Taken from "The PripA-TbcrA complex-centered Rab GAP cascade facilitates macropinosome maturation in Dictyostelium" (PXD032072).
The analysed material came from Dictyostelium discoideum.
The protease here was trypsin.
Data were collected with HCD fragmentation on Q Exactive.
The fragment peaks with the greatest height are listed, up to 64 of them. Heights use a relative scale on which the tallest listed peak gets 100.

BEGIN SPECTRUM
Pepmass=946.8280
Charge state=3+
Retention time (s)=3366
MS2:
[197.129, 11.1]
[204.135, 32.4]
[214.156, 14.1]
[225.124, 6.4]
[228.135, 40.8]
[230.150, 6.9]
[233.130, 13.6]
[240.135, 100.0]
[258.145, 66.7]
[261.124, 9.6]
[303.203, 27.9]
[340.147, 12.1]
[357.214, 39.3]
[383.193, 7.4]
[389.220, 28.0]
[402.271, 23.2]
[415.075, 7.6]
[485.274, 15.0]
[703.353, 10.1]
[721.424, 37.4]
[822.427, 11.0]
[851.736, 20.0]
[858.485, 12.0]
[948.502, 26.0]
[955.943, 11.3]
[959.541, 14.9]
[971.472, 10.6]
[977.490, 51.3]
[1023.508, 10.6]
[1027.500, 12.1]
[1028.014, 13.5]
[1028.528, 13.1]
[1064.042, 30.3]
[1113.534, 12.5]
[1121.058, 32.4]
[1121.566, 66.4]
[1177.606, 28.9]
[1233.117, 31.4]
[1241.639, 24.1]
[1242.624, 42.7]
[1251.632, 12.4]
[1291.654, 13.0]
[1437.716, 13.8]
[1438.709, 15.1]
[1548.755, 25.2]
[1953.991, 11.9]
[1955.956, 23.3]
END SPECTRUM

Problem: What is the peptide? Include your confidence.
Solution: {"GSIVQIDATPYKQWYETHYGVVVGK": "99%"}

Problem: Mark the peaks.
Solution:
y2 204.135
internal VQ 228.135
a3 230.150
internal PY-CO 233.130
b3-H2O 240.135
b3 258.145
internal PY 261.124
y3 303.203
b4 357.214
internal PYK 389.220
y4 402.271
b5 485.274
internal PYKQW 703.353
y7 721.424
y8 858.485
y9 959.541
y16^2 977.490
y17^2 1028.014
y19^2 1121.058
y19^2 isotope 1121.566
y20^2 1177.606
y21-NH3^2 1233.117
y21^2 1241.639
y11 1251.632
y12 1437.716
y12 isotope 1438.709
y13-NH3 1548.755
y16 1953.991